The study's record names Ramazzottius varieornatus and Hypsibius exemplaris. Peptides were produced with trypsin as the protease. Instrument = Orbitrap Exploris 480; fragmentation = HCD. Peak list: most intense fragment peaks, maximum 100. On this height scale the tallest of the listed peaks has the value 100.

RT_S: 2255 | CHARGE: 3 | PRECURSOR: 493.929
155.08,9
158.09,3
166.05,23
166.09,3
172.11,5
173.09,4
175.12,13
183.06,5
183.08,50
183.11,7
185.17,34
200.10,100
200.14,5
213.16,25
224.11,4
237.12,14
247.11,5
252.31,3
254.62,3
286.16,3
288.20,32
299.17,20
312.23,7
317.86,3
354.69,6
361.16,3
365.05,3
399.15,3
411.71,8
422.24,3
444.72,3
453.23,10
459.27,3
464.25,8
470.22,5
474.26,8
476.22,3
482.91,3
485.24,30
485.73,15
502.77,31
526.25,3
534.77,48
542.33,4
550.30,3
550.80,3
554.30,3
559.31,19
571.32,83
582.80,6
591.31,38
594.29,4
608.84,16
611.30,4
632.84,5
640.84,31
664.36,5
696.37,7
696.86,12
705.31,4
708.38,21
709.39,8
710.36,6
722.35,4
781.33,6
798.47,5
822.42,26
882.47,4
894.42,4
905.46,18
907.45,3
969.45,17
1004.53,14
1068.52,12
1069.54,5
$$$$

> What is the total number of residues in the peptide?
Its length is 13 residues.

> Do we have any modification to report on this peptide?
Yes, it carries oxidation on M6.

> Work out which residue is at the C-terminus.
It is arginine (R).

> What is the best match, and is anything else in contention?
  AQVIVM[+15.9949]NHPGEIR | confident

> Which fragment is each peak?
200.10 (b2); 571.32 (y5); 183.08 (b2-NH3); 534.77 (y9++); 591.31 (y10++); 185.17 (VI-CO internal); 288.20 (y2); 502.77 (y9-CH4SO++); 640.84 (y11++); 485.24 (y8++); 822.42 (y7); 213.16 (VI internal); 708.38 (y6); 299.17 (b3); 559.31 (y10-CH4SO++); 905.46 (y8-CH4SO); 969.45 (y8); 1004.53 (y9-CH4SO); 175.12 (y1); 1068.52 (y9); 453.23 (y8-CH4SO++); 155.08 (PG internal); 411.71 (y7++); 474.26 (y4); 312.23 (VIV internal); 354.69 (y6++); 582.80 (y10-NH3++); 172.11 (a2); 247.11 (VM[+15.9949] internal); 476.22 (y8-H2O++); 526.25 (y9-NH3++); 286.16 (y5++); 554.30 (y5-NH3); 361.16 (VM[+15.9949]N internal); 459.27 (VIVM[+15.9949] internal); 158.09 (y1-NH3); 399.15 (M[+15.9949]NH internal)

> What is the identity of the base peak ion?
The peak at m/z 200.10 comes from b2, that is, the first 2 residues (AQ), charge 1+.